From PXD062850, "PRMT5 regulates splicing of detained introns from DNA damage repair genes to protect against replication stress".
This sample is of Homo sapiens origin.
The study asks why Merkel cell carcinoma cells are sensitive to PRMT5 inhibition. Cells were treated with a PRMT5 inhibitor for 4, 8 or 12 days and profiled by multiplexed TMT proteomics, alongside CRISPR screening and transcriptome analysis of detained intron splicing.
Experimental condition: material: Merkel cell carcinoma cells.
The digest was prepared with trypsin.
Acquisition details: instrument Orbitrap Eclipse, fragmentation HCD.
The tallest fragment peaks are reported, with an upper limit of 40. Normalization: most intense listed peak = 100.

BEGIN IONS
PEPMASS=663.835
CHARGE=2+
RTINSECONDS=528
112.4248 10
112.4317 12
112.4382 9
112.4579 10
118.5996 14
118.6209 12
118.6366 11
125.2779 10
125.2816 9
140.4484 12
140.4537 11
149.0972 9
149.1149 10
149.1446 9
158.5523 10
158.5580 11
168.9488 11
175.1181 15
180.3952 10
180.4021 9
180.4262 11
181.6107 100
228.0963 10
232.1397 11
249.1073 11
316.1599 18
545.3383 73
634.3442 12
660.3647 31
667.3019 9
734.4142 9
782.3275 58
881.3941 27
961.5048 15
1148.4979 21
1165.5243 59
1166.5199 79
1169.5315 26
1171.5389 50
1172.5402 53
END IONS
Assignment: [TMTpro]-SC[Carbamidomethyl]DDVITGR
Confidence: very high, 99%
Mods: a TMTpro tag on the N-terminus and carbamidomethylation on C2 | Molecular formula: C47[13C]7H92N14[15N]2O20S | Theoretical neutral mass: 1325.6570 Da | Explained intensity: 27% | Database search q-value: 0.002 | Protein: TLC domain-containing protein 3A (TLCD3A, Q8TBR7) | Species: Homo sapiens | Neutral mass: 1325.655 Da
Fragment ions: 175.1181 y1 | 232.1397 y2 | 316.1599 y3-NH3 | 545.3383 y5 | 660.3647 y6 | 667.3019 b3 | 782.3275 b4 | 881.3941 b5